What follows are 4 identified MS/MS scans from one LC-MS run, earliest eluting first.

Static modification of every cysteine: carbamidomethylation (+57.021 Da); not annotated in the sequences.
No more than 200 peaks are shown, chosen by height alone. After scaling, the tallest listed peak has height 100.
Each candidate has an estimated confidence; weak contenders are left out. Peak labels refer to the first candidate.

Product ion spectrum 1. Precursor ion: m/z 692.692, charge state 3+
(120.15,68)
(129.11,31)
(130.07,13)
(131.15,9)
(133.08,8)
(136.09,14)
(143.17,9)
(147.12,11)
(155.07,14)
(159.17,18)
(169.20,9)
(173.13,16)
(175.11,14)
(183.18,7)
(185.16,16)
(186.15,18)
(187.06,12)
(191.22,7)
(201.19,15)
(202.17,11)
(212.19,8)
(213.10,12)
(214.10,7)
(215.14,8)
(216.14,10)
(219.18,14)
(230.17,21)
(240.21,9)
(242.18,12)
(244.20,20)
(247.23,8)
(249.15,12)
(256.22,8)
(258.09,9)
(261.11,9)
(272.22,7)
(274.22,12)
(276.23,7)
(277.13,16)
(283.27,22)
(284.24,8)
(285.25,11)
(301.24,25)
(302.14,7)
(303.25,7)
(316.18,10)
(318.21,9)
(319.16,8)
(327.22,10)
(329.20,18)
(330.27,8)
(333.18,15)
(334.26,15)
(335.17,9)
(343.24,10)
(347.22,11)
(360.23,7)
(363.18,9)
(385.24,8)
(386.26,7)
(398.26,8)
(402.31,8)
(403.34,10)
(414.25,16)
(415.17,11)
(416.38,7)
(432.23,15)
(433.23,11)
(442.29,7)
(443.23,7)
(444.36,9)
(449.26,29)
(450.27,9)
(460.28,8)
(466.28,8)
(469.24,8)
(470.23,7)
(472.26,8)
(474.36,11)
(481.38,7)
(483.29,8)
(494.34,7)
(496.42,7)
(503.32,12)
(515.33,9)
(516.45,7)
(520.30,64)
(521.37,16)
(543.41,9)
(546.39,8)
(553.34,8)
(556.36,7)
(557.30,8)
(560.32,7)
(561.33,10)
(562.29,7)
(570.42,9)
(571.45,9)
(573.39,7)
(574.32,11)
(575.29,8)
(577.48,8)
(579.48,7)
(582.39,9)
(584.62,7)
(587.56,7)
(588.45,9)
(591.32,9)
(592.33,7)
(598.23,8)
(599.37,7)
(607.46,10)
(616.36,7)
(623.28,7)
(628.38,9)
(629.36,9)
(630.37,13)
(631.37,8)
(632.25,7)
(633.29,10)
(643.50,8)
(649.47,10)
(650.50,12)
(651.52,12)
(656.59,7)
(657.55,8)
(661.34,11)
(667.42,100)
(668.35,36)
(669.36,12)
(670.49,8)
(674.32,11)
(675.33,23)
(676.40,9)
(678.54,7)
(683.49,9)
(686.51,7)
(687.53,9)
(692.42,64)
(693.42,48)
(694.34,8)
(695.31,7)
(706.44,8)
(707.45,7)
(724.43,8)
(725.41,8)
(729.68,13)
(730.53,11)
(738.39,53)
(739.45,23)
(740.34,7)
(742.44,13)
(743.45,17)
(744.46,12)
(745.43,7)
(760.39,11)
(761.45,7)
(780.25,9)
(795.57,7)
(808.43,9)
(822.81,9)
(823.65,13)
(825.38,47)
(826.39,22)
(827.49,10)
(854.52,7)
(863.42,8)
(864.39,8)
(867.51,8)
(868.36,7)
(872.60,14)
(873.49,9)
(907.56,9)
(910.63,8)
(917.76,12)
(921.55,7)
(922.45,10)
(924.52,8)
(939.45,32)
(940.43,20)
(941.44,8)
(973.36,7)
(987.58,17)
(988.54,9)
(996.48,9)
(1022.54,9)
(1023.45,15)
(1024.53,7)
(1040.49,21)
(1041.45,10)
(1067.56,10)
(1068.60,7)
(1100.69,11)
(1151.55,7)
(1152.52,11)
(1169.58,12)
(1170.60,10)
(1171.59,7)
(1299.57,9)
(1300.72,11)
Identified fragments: 175.11 y1, 186.15 b2, 256.22 y2-18, 274.22 y2, 333.18 b3, 402.31 y3, 414.25 b4-18, 432.23 b4, 515.33 y4, 520.30 y14(3+), 630.37 y5, 667.42 b13(2+), 686.51 y12(2+), 743.45 y6, 854.52 y7-18, 872.60 y7 or y16(2+), 987.58 y8, 988.54 y8 isotope, 1100.69 y9, 1300.72 y11
Peptide: GQM[Oxidation]VSVSAAELDELDLKVR
How sure: 90%

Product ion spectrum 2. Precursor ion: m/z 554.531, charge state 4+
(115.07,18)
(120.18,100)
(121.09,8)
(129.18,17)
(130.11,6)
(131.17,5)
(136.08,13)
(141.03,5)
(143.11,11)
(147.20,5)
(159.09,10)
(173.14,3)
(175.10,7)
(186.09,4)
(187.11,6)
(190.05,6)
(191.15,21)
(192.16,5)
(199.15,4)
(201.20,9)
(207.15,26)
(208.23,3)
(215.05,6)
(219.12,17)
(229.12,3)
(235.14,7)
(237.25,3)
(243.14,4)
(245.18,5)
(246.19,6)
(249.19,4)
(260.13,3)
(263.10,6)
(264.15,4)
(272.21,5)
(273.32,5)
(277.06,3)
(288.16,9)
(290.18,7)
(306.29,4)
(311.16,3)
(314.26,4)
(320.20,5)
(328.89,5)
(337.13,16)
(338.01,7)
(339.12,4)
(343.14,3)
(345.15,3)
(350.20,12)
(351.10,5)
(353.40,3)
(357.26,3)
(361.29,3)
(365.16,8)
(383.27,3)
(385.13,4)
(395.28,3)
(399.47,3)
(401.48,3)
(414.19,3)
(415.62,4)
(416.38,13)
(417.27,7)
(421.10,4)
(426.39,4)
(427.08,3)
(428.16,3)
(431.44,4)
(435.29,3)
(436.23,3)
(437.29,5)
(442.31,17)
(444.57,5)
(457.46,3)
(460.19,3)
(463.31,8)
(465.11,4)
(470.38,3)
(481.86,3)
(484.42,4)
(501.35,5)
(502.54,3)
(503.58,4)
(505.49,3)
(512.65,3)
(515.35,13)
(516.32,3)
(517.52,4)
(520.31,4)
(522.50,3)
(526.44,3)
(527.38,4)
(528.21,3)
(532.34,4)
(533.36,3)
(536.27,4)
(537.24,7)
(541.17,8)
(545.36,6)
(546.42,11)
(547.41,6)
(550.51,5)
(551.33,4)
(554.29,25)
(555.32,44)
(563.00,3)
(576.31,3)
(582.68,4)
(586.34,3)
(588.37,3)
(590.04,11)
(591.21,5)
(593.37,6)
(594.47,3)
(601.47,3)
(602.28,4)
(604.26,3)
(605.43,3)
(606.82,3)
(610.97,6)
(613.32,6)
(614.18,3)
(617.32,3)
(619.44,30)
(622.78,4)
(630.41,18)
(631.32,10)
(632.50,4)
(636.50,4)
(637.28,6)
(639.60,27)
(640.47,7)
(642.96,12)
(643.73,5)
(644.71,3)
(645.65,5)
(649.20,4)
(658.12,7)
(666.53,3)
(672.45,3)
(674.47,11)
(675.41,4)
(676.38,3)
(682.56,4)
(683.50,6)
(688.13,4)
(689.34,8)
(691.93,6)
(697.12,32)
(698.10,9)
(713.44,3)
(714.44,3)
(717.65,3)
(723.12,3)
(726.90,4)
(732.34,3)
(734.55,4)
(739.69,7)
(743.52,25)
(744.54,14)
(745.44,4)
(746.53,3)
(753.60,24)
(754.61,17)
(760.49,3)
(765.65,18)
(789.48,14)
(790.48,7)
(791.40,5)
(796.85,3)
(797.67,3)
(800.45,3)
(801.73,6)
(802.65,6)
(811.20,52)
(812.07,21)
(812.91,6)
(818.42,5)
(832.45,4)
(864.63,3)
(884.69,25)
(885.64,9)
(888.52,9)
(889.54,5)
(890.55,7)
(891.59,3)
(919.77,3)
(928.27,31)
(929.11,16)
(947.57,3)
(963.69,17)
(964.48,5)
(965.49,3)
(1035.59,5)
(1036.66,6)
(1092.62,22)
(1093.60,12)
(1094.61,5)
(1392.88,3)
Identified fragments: 115.07 a2, 120.18 immonium F, 143.11 b2, 175.10 y1, 288.16 y2, 290.18 b3, 416.38 y3, 541.17 y14(3+), 545.36 y4, 630.41 y11-18(2+), 639.60 y11(2+), 642.96 y17(3+), 674.47 y5, 675.41 y5 isotope, 697.12 y12(2+), 753.60 y13(2+), 789.48 y6, 790.48 y6 isotope, 811.20 y14(2+), 884.69 y15(2+), 888.52 y7, 889.54 y7 isotope, 928.27 y16(2+), 963.69 y17(2+), 1035.59 y8, 1092.62 y9, 1093.60 y9 isotope
Peptide: AAFASFDIDGKGFVDEEKLR
How sure: 99%

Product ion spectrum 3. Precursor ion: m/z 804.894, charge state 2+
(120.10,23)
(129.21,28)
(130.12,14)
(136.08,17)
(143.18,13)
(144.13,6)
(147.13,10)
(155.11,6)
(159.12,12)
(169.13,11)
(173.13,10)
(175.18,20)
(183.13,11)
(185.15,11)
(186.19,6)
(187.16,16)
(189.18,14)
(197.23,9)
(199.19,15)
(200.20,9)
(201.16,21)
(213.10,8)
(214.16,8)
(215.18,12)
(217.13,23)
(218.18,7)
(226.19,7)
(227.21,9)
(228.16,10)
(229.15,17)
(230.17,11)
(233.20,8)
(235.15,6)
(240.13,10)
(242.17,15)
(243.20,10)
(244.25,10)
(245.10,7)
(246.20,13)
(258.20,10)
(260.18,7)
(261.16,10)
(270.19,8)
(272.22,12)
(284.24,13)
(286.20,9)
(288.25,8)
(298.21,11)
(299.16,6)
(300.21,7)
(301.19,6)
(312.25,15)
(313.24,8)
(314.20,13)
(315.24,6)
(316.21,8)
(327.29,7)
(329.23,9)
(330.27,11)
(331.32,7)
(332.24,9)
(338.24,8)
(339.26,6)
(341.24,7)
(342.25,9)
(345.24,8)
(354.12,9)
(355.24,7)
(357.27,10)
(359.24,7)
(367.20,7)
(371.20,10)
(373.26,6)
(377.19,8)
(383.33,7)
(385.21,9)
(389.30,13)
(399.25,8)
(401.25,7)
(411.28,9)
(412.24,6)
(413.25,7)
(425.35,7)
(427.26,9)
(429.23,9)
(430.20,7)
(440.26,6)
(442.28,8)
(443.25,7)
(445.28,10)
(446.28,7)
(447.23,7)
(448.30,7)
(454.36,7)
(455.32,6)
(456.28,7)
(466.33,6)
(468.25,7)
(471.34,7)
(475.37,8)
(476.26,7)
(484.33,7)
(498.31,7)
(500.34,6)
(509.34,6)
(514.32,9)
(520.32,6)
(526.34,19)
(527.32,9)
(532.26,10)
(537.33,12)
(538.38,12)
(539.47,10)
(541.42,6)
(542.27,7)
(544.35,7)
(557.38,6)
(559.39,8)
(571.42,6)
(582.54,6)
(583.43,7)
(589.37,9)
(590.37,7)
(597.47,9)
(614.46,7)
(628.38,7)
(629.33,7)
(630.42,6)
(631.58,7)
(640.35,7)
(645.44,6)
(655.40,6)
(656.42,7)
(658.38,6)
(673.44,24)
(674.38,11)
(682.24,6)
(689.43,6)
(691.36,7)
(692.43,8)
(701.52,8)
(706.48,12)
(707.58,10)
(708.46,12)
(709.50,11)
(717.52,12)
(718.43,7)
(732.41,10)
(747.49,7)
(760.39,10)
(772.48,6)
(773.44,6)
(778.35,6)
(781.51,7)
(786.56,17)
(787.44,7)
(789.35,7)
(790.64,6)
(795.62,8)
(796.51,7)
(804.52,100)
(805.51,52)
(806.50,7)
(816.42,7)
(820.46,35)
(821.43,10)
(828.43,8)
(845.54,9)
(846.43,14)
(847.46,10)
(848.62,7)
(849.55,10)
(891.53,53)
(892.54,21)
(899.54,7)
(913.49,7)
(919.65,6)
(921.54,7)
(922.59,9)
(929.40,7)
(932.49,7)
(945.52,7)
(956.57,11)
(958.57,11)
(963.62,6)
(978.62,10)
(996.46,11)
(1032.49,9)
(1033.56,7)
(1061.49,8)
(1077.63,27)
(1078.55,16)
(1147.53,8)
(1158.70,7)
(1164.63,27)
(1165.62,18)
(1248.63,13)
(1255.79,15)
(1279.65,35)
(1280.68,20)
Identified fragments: 120.10 immonium F, 159.12 immonium W, 175.18 y1, 189.18 a2, 217.13 b2, 270.19 y2-18, 288.25 y2, 330.27 b3, 389.30 y3, 427.26 b4-18, 445.28 b4, 509.34 y4-17, 526.34 y4, 527.32 y4 isotope, 532.26 b5, 656.42 y5-17, 673.44 y5, 674.38 y5 isotope, 789.35 b7, 820.46 y6, 821.43 y6 isotope, 891.53 y7, 892.54 y7 isotope, 1077.63 y8, 1078.55 y8 isotope, 1164.63 y9, 1165.62 y9 isotope, 1279.65 y10, 1280.68 y10 isotope
Peptide: DTIDSWAFFHTLR
How sure: 99%

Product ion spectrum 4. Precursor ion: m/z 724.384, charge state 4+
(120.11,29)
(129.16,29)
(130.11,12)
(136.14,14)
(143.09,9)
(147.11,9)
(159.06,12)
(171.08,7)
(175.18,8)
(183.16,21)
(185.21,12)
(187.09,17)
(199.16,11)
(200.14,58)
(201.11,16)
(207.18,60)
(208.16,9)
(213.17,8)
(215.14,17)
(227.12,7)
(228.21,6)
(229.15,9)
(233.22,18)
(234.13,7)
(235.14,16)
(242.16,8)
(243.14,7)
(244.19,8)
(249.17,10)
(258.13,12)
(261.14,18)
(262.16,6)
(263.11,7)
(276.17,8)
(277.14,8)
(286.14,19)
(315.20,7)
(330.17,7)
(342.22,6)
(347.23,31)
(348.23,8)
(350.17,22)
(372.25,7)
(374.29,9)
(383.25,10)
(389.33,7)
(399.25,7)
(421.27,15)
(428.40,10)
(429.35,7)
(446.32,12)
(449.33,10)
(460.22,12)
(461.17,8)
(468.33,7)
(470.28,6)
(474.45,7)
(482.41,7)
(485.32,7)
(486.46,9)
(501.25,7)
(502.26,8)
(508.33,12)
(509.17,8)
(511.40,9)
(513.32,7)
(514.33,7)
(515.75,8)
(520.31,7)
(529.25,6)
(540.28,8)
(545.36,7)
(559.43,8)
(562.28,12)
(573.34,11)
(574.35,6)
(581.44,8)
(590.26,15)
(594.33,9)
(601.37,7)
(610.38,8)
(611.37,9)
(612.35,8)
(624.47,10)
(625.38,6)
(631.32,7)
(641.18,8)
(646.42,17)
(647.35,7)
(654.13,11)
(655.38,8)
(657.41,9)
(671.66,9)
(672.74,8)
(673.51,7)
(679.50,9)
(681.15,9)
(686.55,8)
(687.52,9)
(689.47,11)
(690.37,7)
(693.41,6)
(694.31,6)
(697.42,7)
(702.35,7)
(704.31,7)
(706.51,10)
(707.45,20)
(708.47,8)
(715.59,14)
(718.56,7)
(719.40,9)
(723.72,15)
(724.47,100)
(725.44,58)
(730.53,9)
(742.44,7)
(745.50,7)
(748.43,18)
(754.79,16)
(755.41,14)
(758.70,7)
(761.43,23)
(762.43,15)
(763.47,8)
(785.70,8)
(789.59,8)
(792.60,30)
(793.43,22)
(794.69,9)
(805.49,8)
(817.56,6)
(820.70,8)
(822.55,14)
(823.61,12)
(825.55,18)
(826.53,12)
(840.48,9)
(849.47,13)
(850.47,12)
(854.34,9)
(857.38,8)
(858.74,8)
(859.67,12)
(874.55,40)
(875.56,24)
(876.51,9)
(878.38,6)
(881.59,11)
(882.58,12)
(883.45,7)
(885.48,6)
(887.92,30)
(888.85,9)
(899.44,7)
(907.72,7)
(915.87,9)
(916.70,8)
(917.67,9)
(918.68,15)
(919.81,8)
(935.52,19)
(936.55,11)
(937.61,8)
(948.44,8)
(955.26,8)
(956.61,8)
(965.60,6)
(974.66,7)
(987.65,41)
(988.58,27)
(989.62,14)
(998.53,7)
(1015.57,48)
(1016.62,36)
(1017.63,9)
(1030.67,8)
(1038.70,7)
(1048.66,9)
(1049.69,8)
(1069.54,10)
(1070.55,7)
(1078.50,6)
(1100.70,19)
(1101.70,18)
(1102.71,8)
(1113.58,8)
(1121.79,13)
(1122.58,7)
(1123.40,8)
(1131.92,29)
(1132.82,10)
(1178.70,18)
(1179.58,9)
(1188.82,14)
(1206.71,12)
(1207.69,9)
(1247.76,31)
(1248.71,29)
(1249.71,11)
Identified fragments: 120.11 immonium F, 129.16 y1-18, 136.14 immonium Y, 147.11 y1, 207.18 a2, 235.14 b2, 350.17 b3, 421.27 b4, 449.33 y4, 520.31 b5, 562.28 y5, 789.59 y7, 792.60 y21(3+), 887.92 y24(3+), 974.66 y17(2+), 1015.57 y9, 1016.62 y9 isotope, 1038.70 y18(2+), 1131.92 y20(2+), 1178.70 y10, 1179.58 y10 isotope
Peptide: SFDAVIGEQIKDTLAKYPENILSSQK
How sure: 99%

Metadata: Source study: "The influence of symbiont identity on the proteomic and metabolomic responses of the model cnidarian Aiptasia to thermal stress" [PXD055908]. In terms of species, the sample is from Exaiptasia diaphana. Sample conditions: material: host tissue fraction (symbionts removed). Proteins were subjected to digestion with trypsin. Peptides were fragmented with HCD and the spectra were recorded on Orbitrap Fusion Lumos. Low-resolution MS/MS; allow 0.5 m/z on fragment masses.